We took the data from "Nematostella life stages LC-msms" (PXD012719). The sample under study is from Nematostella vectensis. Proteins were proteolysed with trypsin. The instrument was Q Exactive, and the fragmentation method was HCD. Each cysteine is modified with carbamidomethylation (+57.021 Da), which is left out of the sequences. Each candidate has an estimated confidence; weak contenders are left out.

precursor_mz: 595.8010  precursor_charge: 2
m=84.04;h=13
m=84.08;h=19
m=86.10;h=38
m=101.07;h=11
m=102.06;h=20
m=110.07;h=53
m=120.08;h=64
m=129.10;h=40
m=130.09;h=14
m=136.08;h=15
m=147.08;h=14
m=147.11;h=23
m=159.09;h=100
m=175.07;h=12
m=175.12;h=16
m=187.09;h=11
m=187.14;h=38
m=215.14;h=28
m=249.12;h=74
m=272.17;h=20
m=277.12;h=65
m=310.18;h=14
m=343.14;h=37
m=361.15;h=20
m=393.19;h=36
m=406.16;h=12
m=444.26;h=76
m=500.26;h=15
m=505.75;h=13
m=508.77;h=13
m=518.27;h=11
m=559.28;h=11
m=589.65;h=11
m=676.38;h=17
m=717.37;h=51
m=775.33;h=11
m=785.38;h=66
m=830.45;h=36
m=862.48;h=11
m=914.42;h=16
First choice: SSWLAQHAYK
How sure: 99%
Chemical formula: C55H79N15O15
Mass error: -0.5 ppm
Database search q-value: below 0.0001
Protein: Trimethyllysine dioxygenase, mitochondrial (NEMVEDRAFT_v1g122521, A7SLB9)
Residues: 60-69
Taxon: Nematostella vectensis
Fragment matches:
m/z 84.04: imm. Q-NH3
m/z 84.08: imm. K-NH3
m/z 86.10: imm. L/I
m/z 101.07: imm. Q
m/z 110.07: imm. H
m/z 129.10: y1-H2O
m/z 130.09: y1-NH3
m/z 136.08: imm. Y
m/z 147.08: a2
m/z 147.11: y1
m/z 159.09: imm. W
m/z 175.07: b2
m/z 310.18: y2
m/z 343.14: b3-H2O
m/z 361.15: b3
m/z 500.26: y8-NH3^2
m/z 508.77: y8^2
m/z 518.27: y4
m/z 717.37: y6
m/z 830.45: y7